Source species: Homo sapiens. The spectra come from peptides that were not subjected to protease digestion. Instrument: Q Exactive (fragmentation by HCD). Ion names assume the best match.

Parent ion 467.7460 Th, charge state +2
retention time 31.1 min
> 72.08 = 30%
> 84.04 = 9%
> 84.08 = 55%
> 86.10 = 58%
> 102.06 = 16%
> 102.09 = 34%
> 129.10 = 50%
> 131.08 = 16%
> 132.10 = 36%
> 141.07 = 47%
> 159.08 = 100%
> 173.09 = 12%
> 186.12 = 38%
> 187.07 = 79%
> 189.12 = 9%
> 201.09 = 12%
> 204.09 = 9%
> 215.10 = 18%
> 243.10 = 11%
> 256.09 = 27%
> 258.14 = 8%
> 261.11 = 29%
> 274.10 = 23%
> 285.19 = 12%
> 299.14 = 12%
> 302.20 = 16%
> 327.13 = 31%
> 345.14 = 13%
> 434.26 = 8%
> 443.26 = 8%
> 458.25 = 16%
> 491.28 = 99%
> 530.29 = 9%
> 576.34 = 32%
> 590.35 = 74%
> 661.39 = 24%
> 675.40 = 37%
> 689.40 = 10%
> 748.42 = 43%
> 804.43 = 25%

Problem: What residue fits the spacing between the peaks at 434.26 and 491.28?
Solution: The gap is 57.02, which matches glycine (G), residue mass 57.02.

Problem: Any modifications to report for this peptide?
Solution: No, none to report.

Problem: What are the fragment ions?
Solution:
ion	m/z
y1	132.10
y4	434.26
y5	491.28
y6	590.35
y7	661.39
y8	748.42
b2	187.07
b3	274.10
b4	345.14
b3-H2O	256.09
b4-H2O	327.13
a2	159.08
int. GK	186.12
int. SAV	258.14
int. VGK	285.19
immonium V	72.08
immonium E-H2O	84.04
immonium K-NH3	84.08
immonium L/I	86.10
immonium E	102.06

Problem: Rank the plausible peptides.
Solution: GESAVGKSSL
Match confidence: near certain
Other contenders: -